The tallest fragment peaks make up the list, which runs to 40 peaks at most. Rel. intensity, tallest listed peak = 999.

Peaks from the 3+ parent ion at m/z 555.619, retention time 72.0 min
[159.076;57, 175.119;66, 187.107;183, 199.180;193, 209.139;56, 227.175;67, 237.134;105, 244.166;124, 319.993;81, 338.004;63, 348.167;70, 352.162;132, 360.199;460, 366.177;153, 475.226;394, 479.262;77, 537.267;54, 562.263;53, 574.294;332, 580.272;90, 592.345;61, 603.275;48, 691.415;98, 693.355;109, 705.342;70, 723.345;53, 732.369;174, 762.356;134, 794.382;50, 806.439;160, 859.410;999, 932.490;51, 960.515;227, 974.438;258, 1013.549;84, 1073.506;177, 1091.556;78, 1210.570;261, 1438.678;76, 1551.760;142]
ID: ILEVHVDPGMVDGQR
Conf.: near certain, 99%
Modified residues: none | Theoretical neutral mass: 1663.8352 Da | Intensity explained: 79% | Bond coverage: 12 of 14
Annotation:
[159.076;57 [?], 175.119;66 [y1], 187.107;183 [?], 199.180;193 [a2], 209.139;56 [internal-VH-CO], 227.175;67 [b2], 237.134;105 [internal-VH], 244.166;124 [?], 319.993;81 [?], 338.004;63 [?], 348.167;70 [internal-EVH-H2O], 352.162;132 [internal-HVD], 360.199;460 [y3], 366.177;153 [internal-EVH], 475.226;394 [y4], 479.262;77 [internal-LEVH], 537.267;54 [?], 562.263;53 [?], 574.294;332 [y5], 580.272;90 [?], 592.345;61 [b5], 603.275;48 [?], 691.415;98 [b6], 693.355;109 [?], 705.342;70 [y6], 723.345;53 [?], 732.369;174 [?], 762.356;134 [y7], 794.382;50 [?], 806.439;160 [b7], 859.410;999 [y8], 932.490;51 [?], 960.515;227 [b9], 974.438;258 [y9], 1013.549;84 [?], 1073.506;177 [y10], 1091.556;78 [b10], 1210.570;261 [y11], 1438.678;76 [y13], 1551.760;142 [y14]]

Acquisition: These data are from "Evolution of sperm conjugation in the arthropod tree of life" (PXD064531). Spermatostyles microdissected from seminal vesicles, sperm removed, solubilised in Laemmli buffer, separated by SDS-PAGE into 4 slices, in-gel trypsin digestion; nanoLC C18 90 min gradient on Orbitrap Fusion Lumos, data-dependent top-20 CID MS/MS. Experimental condition: organism: Cuerna striata; material: spermatostyles (pooled from several males); extract: SDS-PAGE gel slice, in-gel tryptic digest; fraction: gel slice 3. Proteins were digested with trypsin. The experiment used Orbitrap Fusion Lumos as its mass spectrometer.